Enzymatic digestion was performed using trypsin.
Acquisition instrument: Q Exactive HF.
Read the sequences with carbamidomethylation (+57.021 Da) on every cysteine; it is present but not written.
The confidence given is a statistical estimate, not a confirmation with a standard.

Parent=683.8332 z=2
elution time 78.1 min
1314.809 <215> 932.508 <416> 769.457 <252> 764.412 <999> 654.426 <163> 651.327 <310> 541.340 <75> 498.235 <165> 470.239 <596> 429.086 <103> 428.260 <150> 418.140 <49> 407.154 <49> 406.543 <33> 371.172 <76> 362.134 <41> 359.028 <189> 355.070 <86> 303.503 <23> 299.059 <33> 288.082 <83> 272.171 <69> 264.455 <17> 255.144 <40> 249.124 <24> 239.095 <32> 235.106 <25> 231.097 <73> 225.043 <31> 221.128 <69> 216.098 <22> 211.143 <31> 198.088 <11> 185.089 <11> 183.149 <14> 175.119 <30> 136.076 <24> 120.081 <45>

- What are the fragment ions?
  F immonium 120.081, Y immonium 136.076, y1 175.119, y2-NH3 255.144, y2 272.171, b3 288.082, y4 428.260, y5 541.340, y6 654.426, y7 769.457, y8 932.508

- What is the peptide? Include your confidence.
  - DGDFYDLLGVPR - very strong, 99%

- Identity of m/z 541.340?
  m/z 541.340 corresponds to y5, i.e. the last 5 residues (LGVPR), charge 1+.

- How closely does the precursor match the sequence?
  The mass error is -3.4 ppm, as the calculated m/z is 683.8355.

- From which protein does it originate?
  Chloroplast DnaJ-like protein 1 (CDJ1, Q66YD3), residues 46 to 57.